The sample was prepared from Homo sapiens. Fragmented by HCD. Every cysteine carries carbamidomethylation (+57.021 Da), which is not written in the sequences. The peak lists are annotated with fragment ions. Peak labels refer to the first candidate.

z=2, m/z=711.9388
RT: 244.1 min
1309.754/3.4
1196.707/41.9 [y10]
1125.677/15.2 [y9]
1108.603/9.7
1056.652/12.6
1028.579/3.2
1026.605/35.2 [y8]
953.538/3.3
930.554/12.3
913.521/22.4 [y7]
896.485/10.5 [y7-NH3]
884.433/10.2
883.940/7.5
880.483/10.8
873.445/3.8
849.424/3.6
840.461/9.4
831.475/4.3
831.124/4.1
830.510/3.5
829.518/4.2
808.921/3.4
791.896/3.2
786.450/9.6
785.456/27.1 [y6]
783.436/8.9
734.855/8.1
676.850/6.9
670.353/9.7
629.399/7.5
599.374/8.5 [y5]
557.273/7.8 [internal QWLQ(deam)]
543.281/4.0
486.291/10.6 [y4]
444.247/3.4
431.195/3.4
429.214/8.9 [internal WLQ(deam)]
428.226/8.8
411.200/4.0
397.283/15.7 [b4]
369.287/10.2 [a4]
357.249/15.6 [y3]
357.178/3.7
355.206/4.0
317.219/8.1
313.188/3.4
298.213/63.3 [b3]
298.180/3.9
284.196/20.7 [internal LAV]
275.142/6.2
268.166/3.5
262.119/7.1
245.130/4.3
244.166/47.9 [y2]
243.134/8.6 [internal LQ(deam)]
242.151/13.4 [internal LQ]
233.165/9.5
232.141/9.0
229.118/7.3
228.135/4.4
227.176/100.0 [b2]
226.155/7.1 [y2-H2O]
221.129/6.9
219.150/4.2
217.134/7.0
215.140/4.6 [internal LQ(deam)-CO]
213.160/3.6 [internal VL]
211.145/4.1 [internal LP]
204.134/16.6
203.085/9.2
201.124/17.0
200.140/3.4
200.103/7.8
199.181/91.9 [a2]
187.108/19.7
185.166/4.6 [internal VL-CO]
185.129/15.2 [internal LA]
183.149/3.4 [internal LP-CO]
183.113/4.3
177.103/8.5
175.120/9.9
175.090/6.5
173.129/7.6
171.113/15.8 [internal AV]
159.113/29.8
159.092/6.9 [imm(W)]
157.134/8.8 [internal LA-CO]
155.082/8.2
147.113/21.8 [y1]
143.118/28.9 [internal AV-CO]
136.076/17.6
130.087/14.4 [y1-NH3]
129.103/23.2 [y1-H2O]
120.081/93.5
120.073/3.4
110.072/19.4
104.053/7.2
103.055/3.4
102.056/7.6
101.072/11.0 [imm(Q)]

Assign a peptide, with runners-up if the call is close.
ILAVLQWLQ(deam)LPK [very high]

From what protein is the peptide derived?
Ectonucleotide pyrophosphatase/phosphodiesterase family member 1 (ENPP1, P22413), residues 350 to 361.

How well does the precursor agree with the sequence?
Referenced to the computed m/z of 711.9396, the error is -1.1 ppm.

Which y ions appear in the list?
y1, y2, y3, y4, y5, y6, y7, y8, y9 and y10.

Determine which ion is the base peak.
The signal at m/z 227.176 corresponds to b2, namely the first 2 residues (IL), charge 1+.